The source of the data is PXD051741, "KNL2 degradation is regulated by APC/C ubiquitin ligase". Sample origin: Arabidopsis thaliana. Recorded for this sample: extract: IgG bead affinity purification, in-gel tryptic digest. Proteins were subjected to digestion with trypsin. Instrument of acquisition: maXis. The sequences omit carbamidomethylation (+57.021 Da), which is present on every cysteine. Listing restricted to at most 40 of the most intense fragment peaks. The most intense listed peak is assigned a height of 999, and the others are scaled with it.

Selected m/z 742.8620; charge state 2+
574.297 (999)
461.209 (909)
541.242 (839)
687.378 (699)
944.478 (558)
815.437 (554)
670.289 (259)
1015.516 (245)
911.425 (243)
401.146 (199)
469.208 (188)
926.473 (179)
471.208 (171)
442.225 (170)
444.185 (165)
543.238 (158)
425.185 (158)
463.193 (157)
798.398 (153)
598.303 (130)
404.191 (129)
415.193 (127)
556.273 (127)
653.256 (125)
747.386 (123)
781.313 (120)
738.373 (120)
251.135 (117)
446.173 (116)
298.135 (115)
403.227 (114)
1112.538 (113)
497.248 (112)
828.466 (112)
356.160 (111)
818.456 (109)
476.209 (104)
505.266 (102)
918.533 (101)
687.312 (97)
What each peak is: 356.160 b_3, 404.191 y_3, 444.185 y_4-NH3, 446.173 int(MNAE), 461.209 y_4, 541.242 b_5, 556.273 y_5-H2O, 574.297 y_5, 653.256 b_6-NH3, 670.289 b_6, 687.378 y_6, 781.313 b_7-NH3, 798.398 y_7-NH3, 815.437 y_7, 911.425 b_8, 926.473 y_8-H2O, 944.478 y_8, 1015.516 y_9, 1112.538 y_10-NH3
Likeliest peptide: (pyro)-QIMNAEQLLGNDR [99%]
Modifications: cyclisation to pyroglutamate on the N-terminus | Monoisotopic mass: 1483.7089 Da | Precursor mass error: +0.4 ppm | Intensity explained: 70% | Bond coverage: 8 of 12 | Measured neutral mass: 1483.709 Da